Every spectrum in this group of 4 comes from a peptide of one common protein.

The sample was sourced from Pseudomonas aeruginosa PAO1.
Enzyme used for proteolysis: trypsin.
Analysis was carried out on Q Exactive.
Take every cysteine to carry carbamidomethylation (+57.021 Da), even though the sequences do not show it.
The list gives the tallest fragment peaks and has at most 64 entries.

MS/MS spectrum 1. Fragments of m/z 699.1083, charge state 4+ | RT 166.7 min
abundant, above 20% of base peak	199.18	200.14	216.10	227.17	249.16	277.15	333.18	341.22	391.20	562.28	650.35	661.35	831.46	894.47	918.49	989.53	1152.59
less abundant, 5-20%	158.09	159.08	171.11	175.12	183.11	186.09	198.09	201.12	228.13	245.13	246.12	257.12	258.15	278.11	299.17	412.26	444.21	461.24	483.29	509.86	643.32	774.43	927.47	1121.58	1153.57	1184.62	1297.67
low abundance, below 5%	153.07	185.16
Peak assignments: 333.18 is y_3 | 461.24 is y_4 | 562.28 is y_5 | 661.35 is y_6 | 774.43 is y_7 | 831.46 is y_8 | 918.49 is y_9 | 989.53 is y_10 | 1152.59 is y_11 | 227.17 is b_2 | 341.22 is b_3 | 412.26 is b_4 | 483.29 is b_5 | 927.47 is b_9 | 1184.62 is b_11 | 258.15 is y_2-18 | 444.21 is y_4-17 | 199.18 is a_2 | 158.09 is internal-NA-28 | 159.08 is internal-AS | 171.11 is internal-GL | 183.11 is internal-VT-18 | 186.09 is internal-NA | 198.09 is internal-SQ-18 | 200.14 is internal-IN-28 | 201.12 is internal-VT | 216.10 is internal-SQ | 228.13 is internal-IN | 257.12 is internal-NAA | 299.17 is internal-INA
Putative peptide: IINAATDEVKEIESQYASGLVTQGEK (99%)

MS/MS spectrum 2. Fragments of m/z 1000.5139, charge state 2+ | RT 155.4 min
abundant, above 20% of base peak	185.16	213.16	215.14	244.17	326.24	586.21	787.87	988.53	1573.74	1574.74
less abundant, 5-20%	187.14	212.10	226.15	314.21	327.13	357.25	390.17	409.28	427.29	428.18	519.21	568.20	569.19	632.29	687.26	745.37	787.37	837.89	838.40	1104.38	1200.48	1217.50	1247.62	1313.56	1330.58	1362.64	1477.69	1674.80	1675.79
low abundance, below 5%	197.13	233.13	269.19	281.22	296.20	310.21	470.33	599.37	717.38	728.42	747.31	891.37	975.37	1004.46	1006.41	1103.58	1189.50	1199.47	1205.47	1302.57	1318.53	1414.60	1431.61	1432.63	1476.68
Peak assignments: 244.17 is y_2 | 357.25 is y_3 | 470.33 is y_4 | 599.37 is y_5 | 728.42 is y_6 | 988.53 is y_8 | 1247.62 is y_11 | 1362.64 is y_12 | 1476.68 is y_13 | 1573.74 is y_14 | 787.37 is y_14^2+ | 837.89 is y_15^2+ | 213.16 is b_2 | 326.24 is b_3 | 427.29 is b_4 | 226.15 is y_2-18 | 409.28 is b_4-18 | 185.16 is a_2 | 187.14 is internal-IT-28 | 197.13 is internal-IT-18 | 212.10 is internal-PN | 215.14 is internal-IT | 296.20 is internal-VIT-18 | 314.21 is internal-VIT | 327.13 is internal-PND | 390.17 is internal-PYE | 428.18 is internal-TPND | 519.21 is internal-PYEE | 586.21 is internal-PNDGSD | 632.29 is internal-PYEEL | 745.37 is internal-PYEELI | 787.87 is y_14^2+ M+1 | 838.40 is y_15^2+ M+1 | 1477.69 is y_13 M+1 | 1574.74 is y_14 M+1
Putative peptide: LVITPNDGSDPYEELIPK (99%)

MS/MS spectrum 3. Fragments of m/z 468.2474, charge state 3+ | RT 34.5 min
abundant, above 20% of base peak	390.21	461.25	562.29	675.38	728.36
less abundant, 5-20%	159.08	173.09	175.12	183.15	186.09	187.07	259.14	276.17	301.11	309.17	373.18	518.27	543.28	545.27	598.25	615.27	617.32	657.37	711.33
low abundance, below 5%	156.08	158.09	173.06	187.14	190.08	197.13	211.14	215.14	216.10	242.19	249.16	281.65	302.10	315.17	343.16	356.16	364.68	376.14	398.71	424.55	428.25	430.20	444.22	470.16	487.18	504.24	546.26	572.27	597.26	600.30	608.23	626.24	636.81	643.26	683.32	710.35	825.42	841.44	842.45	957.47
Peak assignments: 175.12 is y_1 | 276.17 is y_2 | 390.21 is y_3 | 461.25 is y_4 | 562.29 is y_5 | 281.65 is y_5^2+ | 675.38 is y_6 | 242.19 is b_2 | 428.25 is b_4 | 543.28 is b_5 | 600.30 is b_6 | 728.36 is b_7 | 364.68 is b_7^2+ | 841.44 is b_8 | 158.09 is y_1-17 | 259.14 is y_2-17 | 373.18 is y_3-17 | 444.22 is y_4-17 | 545.27 is y_5-17 | 657.37 is y_6-18 | 842.45 is y_8-18 | 957.47 is y_9-18 | 572.27 is y_11-18^2+ | 636.81 is y_12-17^2+ | 710.35 is b_7-18 | 711.33 is b_7-17 | 159.08 is internal-GE-28 | 173.06 is internal-DG | 173.09 is internal-TA | 186.09 is internal-GQ | 187.07 is internal-GE | 187.14 is internal-LT-28 | 197.13 is internal-LT-18 | 215.14 is internal-LT | 216.10 is internal-NT | 301.11 is internal-DGQ | 302.10 is internal-GED | 315.17 is internal-KGE
Putative peptide: IKGEDGQLTANTR (99%)

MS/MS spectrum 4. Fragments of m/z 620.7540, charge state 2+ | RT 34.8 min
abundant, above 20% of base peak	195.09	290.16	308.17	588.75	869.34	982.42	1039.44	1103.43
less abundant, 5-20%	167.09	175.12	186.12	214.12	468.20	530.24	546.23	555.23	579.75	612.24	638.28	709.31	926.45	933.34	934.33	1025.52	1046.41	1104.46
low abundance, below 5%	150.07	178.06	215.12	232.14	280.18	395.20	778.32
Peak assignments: 175.12 is y_1 | 232.14 is y_2 | 395.20 is y_3 | 555.23 is y_4 | 933.34 is y_7 | 1046.41 is y_8 | 1103.43 is y_9 | 195.09 is b_2 | 308.17 is b_3 | 468.20 is b_4 | 215.12 is y_2-17 | 709.31 is y_6-64 | 869.34 is y_7-64 | 982.42 is y_8-64 | 1039.44 is y_9-64 | 290.16 is b_3-18 | 167.09 is a_2 | 280.18 is a_3 | 588.75 is parent-64^2+ | 612.24 is parent-17^2+
Putative peptide: HGICAM[+15.9949]CYGR (99%)

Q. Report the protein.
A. DNA-directed RNA polymerase subunit beta' (rpoC, Q9HWC9).

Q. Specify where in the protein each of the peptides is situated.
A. IKGEDGQLTANTR (556-568), IINAATDEVKEIESQYASGLVTQGEK (653-678), HGICAMCYGR (892-901), LVITPNDGSDPYEELIPK (1175-1192).

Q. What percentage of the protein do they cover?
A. covered=67; length=1399 residues; coverage=5%